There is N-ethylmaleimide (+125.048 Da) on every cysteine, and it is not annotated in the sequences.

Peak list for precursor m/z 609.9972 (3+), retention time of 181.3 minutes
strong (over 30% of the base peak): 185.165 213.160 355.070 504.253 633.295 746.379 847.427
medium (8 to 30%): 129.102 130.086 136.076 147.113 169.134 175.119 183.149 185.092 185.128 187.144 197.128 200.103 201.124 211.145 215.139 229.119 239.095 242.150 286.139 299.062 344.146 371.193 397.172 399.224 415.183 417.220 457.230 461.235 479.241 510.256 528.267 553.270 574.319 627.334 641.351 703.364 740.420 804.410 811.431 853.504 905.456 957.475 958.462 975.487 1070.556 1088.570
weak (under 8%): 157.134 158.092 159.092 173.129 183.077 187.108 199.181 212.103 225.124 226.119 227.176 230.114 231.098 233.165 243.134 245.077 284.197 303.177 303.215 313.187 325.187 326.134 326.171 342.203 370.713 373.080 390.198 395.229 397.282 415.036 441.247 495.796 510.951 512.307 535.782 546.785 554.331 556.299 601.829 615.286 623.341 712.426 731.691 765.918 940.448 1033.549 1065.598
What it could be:
1. LVEDVALLQTIESNQR [near certain, 99%]
Modifications: none | Molecular formula: C78H134N22O28 | Theoretical neutral mass: 1826.9738 Da | Error: -2.2 ppm | Backbone bonds with an ion: 14 of 15 | From protein: RanBP21 (Ranbp21, Q9BP41) | Species: Drosophila melanogaster | Observed mass: 1826.970 Da | Order taken from the database: L1-V2
Fragment ions: y1 = 175.119, y2 = 303.177, y3 = 417.220, y4 = 504.253, y5 = 633.295, y6 = 746.379, y7 = 847.427, y8 = 975.487, y9 = 1088.570, b2 = 213.160, b3 = 342.203, b4 = 457.230, b5 = 556.299, b6 = 627.334, b7 = 740.420, b8 = 853.504, y1-NH3 = 158.092, y5-H2O = 615.286, y8-H2O = 957.475, y8-NH3 = 958.462, y8-H2O++ = 479.241, y9-H2O = 1070.556, y9-H2O++ = 535.782, a2 = 185.165, a7 = 712.426, AL-CO internal = 157.134, AL internal = 185.128, TI-CO internal = 187.144, TI-H2O internal = 197.128, LL-CO internal = 199.181, VE-CO internal = 201.124, QT-H2O internal = 212.103, TI internal = 215.139, IE-H2O internal = 225.124, LL internal = 227.176, VE internal = 229.119, QT internal = 230.114, LQ internal = 242.150, IE internal = 243.134, ED internal = 245.077, VAL internal = 284.197, DVA internal = 286.139, VED-H2O internal = 326.134, VED internal = 344.146, VALL internal = 397.282, DVAL internal = 399.224, EDVA internal = 415.183

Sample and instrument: Sampled organism(s): Drosophila melanogaster. Sample conditions: strain: S2R+; material: cells; genotype: control knockdown (lacZ dsRNA). Protease: trypsin. MS instrument: Q Exactive Plus | fragmentation: HCD.